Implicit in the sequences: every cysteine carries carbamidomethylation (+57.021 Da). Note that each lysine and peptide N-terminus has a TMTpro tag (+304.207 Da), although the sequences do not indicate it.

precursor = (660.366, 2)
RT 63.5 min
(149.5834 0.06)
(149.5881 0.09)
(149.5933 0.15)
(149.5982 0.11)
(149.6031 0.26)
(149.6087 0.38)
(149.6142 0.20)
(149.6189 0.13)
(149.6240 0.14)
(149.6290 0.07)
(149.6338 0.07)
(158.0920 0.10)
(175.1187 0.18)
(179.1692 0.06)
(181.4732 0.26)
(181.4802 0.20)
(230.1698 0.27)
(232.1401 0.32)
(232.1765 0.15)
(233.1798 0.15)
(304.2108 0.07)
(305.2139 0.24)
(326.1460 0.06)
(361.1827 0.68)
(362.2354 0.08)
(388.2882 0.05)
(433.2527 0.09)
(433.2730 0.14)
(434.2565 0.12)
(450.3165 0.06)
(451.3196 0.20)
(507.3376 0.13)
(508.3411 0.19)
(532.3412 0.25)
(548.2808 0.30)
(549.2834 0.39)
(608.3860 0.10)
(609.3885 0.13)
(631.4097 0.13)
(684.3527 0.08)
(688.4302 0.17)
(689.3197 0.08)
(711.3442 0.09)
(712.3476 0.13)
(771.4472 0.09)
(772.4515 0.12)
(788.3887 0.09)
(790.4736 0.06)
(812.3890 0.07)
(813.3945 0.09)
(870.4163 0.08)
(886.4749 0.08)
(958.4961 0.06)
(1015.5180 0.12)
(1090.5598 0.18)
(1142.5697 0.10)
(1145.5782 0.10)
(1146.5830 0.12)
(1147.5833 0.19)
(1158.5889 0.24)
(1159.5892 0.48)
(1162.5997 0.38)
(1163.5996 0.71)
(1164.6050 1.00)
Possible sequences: {"GAVVGVGDEGR": "99%"}
Modifications: only the fixed ones; Elemental formula: C49[13C]7H95N15[15N]2O19; Calculated mass: 1318.7166 Da; Protein match: BCL11 transcription factor A (Bcl11a, Q9QYE3); Species: Mus musculus
Peak labels:
ion	m/z
y1-NH3	158.0920
y1	175.1187
y2	232.1401
tag ion	305.2139
y3	361.1827
b1	362.2354
b2	433.2730
b3	532.3412
b4	631.4097
b5	688.4302
y7	689.3197
y8	788.3887
y10	958.4961

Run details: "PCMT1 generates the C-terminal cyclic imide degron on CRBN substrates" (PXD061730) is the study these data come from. Species listed for the study: Homo sapiens and Mus musculus. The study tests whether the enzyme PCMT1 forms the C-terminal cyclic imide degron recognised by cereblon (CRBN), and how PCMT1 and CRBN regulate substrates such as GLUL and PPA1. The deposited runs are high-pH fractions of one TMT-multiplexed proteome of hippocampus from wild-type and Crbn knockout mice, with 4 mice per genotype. The peptides result from digestion with trypsin. Tandem mass spectra were obtained on Orbitrap Eclipse by means of HCD fragmentation.